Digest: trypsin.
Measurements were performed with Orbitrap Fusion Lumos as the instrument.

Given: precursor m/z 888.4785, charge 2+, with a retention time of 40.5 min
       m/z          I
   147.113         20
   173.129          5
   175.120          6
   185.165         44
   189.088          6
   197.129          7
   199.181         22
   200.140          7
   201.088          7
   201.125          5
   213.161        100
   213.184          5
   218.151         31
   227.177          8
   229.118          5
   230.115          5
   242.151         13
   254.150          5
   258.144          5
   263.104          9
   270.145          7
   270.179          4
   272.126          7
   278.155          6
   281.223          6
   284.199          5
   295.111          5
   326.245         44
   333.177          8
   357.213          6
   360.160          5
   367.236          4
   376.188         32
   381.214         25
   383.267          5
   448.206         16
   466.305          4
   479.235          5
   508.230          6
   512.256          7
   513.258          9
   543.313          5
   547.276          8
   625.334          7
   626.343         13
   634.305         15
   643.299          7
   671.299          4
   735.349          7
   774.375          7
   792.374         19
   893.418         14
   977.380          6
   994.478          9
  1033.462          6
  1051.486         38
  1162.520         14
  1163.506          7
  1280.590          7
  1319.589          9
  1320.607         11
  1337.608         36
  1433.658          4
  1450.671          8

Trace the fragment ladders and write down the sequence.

Converting the precursor at m/z 888.4785 (2+) to neutral mass gives 1774.942 Da.

For the y series, read from the C-terminus and start from water plus a proton (19.018):
y1 147.113: +128.095 = K
y2 218.151: +71.038 = A
y3 333.177: +115.026 = possibly D
y4 448.206: +115.029 = possibly D
y5 547.276: +99.070 = V
y6 634.305: +87.029 = S
y7 735.349: +101.044 = T
y8 792.374: +57.025 = G
y9 893.418: +101.044 = T
y10 994.478: +101.060 = T
y11 1051.486: +57.008 = G
y13 1280.590: +229.104 = a gap that could be Q + T
y14 1337.608: +57.018 = G
From the final y ion to the full peptide (MH+): 438.34 = an unresolved gap

b series read N-terminus first; origin at a proton (1.007):
b2 213.161: +212.154 = a gap that could be L/I + V
b3 326.245: +113.084 = L/I

The complement of y 1337.608 lies 113.10 from b 326.245: L/I

Putting the steps together: [212.154 Da]LLG[229.104 Da]GTTGTSV[115.029 Da][115.026 Da]AK. This is not a full sequence. Mass does not tell L from I, so L stands for either.

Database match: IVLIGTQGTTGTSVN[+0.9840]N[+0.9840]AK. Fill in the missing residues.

IV weighs 212.152, for the gap of 212.154.
TQ weighs 229.106, for the gap of 229.104.
N[+0.9840] weighs 115.027, for the gap of 115.029.
N[+0.9840] weighs 115.027, for the gap of 115.026.
Calculated mass 1774.931 Da; observed 1774.942 Da.

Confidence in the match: very strong, 99%
Marked peaks:
147.113	y1
218.151	y2
333.177	y3
448.206	y4
547.276	y5
634.305	y6
735.349	y7
792.374	y8
893.418	y9
994.478	y10
1051.486	y11
1280.590	y13
1337.608	y14
213.161	b2
326.245	b3
200.140	y2-H2O
201.125	y2-NH3
774.375	y8-H2O
1162.520	y12-NH3
1320.607	y14-NH3
1433.658	y15-NH3
185.165	a2
189.088	int TS
199.181	int LI-CO
227.177	int LI
230.115	int TQ
284.199	int LIG
383.267	int VLIG